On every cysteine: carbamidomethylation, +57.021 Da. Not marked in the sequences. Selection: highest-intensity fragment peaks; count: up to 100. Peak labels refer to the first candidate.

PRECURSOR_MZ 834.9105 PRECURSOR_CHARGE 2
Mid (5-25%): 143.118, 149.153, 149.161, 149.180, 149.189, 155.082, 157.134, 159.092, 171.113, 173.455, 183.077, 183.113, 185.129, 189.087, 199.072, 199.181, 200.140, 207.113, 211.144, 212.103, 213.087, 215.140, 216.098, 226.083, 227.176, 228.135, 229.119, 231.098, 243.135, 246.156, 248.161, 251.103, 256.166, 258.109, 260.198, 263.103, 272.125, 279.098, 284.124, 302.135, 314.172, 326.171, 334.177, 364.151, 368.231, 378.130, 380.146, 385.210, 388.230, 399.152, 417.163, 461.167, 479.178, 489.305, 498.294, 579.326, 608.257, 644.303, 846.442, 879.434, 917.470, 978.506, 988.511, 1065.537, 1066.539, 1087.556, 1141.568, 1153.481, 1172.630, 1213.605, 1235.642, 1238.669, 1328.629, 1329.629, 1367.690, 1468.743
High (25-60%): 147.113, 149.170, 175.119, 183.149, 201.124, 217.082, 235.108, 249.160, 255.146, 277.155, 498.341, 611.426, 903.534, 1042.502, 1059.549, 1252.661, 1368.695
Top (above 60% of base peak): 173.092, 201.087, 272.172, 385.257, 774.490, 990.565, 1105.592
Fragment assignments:
175.119  y1+
272.172  y2+
385.257  y3+
498.341  y4+
611.426  y5+
774.490  y6+
903.534  y7+
990.565  y8+
1105.592  y9+
1252.661  y10+
1367.690  y11+
1468.743  y12+
201.087  b2+
302.135  b3+
417.163  b4+
255.146  y2-NH3+
368.231  y3-NH3+
1235.642  y10-NH3+
183.077  b2-H2O+
284.124  b3-H2O+
399.152  b4-H2O+
1153.481  b10-H2O+
173.092  a2+
183.149  internal-LP-CO
189.087  internal-TD-CO
199.072  internal-TD-H2O
199.181  internal-LI-CO
211.144  internal-LP
213.087  internal-ET-H2O
217.082  internal-TD
227.176  internal-LI
231.098  internal-ET
235.108  internal-DF-CO
249.160  internal-YL-CO
263.103  internal-DF
277.155  internal-YL
364.151  internal-TDF
378.130  internal-DFD
380.146  internal-SEY
479.178  internal-TDFD
1368.695  y11+ isotope
Match: AETDFDSEYLILPR
Conf.: 0.99
Mods: none | Calculated mass: 1667.8043 Da | Precursor error: +1.3 ppm | Precursor neutral mass: 1667.806 Da | Residues whose order the peaks leave open: A1-E2

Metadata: Organism of origin: Fusobacterium nucleatum subsp. nucleatum ATCC 23726. Conditions of this sample: strain: ATCC 23726; material: cells; genome: NZ_CP028109.1. Proteins were digested with trypsin. MS/MS on Orbitrap Fusion, fragmentation by HCD.